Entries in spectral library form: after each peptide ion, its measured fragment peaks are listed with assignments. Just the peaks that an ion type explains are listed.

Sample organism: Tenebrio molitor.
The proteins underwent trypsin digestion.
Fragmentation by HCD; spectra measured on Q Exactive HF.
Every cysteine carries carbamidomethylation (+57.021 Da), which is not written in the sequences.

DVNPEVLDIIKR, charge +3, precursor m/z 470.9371
(175.119,259) y1+ / (185.165,74) int. VL-CO / (187.108,999) a2+ / (199.108,149) int. PE-CO /
(199.180,131) int. II-CO / (200.140,38) y3-NH3++ / (201.124,60) int. EV-CO / (212.103,87) int. NP /
(213.160,40) int. VL / (215.103,247) b2+ / (227.103,260) int. PE / (227.174,47) int. II /
(229.119,49) int. EV / (265.194,40) y4++ / (303.213,59) y2+ / (326.171,125) int. PEV /
(341.145,64) int. NPE / (361.558,85) y9+++ / (379.248,36) y6++ / (416.300,62) y3+ /
(484.305,71) y8-H2O++ / (529.383,158) y4+ / (541.833,197) y9++ / (644.409,200) y5+ /
(757.494,310) y6+ / (856.562,282) y7+ / (985.603,139) y8+
Probability: 99%